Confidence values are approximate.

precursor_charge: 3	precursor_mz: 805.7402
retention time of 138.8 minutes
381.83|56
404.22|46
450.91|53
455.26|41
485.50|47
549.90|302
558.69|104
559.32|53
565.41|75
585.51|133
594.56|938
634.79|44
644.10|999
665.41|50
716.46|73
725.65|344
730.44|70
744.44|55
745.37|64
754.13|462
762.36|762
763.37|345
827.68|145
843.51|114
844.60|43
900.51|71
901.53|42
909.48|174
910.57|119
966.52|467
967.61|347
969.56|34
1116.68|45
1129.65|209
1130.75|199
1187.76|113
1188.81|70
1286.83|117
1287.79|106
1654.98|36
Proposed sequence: (tmt)-IEEELGSEAVYGFPAW(kyn)TQR (fairly high, 85%)
Mods: a TMT 6/10/11-plex tag on the N-terminus and oxidation to kynurenine on W16
Formula: C106[13C]4H164N25[15N]O35
Theoretical neutral mass: 2414.1957 Da
Matched intensity: 90%
From protein: phosphopyruvate hydratase (PAPYR_1396, A0SNX4)
Order not shown by the fragments: I1-E4, L5-G6, S7-E8, A15-W16, T17-R19
Marked peaks:
m/z 404.22: y(3)+
m/z 665.41: y(5)+
m/z 762.36: y(6)+
m/z 381.83: y(6)++
m/z 909.48: y(7)+
m/z 455.26: y(7)++
m/z 966.52: y(8)+
m/z 1129.65: y(9)+
m/z 565.41: y(9)++
m/z 730.44: b(4)+
m/z 900.51: b(6)+
m/z 450.91: b(6)++
m/z 1116.68: b(8)+
m/z 558.69: b(8)++
m/z 1187.76: b(9)+
m/z 594.56: b(9)++
m/z 1286.83: b(10)+
m/z 644.10: b(10)++
m/z 725.65: b(11)++
m/z 754.13: b(12)++
m/z 827.68: b(13)++
m/z 744.44: y(6)-H2O+
m/z 969.56: b(7)-H2O+
m/z 585.51: b(9)-H2O++
m/z 634.79: b(10)-H2O++
m/z 716.46: b(11)-H2O++
m/z 843.51: b(5)+ or y(15)++
m/z 763.37: y(6)+ 13C
m/z 901.53: b(6)+ 13C
m/z 910.57: y(7)+ 13C
m/z 967.61: y(8)+ 13C
m/z 1188.81: b(9)+ 13C
m/z 1287.79: b(10)+ 13C

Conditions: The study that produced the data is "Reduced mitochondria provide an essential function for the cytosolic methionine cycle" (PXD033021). The sample derives from Paratrimastix pyriformis. Recorded for this sample: material: cells; tmt channels: differential centrifugation subcellular fractions (LOPIT). Enzyme used for proteolysis: trypsin. Mass spectrometer: Orbitrap Fusion. Fragmentation method: CID. Fragment m/z values are accurate only to about 0.5.